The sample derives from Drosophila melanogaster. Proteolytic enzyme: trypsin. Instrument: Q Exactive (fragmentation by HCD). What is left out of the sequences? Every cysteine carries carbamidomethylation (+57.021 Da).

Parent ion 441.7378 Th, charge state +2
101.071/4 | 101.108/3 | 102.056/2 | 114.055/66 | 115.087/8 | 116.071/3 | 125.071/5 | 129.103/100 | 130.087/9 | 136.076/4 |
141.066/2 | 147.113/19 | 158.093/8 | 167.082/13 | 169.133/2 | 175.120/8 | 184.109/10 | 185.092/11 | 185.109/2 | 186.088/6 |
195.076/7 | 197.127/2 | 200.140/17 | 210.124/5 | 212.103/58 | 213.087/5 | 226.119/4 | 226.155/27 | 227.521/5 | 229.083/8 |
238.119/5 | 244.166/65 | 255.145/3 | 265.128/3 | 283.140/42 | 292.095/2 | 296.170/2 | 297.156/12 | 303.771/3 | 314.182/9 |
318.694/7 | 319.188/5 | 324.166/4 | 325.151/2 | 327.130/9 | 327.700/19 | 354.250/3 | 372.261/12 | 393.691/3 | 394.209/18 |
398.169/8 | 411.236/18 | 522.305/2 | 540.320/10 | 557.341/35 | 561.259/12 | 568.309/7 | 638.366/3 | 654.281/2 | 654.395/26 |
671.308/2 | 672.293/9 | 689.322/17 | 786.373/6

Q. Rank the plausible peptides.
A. [Acetyl]-ADPNAKPK (confident, 99%)

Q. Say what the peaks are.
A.
y1	147.113
y2	244.166
y3	372.261
y5	557.341
y6	654.395
y6^2	327.700
b1	114.055
b2	229.083
y1-H2O	129.103
y1-NH3	130.087
y2-H2O	226.155
y3-H2O	354.250
y5-NH3	540.320
y6-NH3^2	319.188
internal PNA	283.140
internal NAK	314.182
internal DPN	327.130
internal DPNA	398.169
internal PNAK	411.236
imm. K	101.108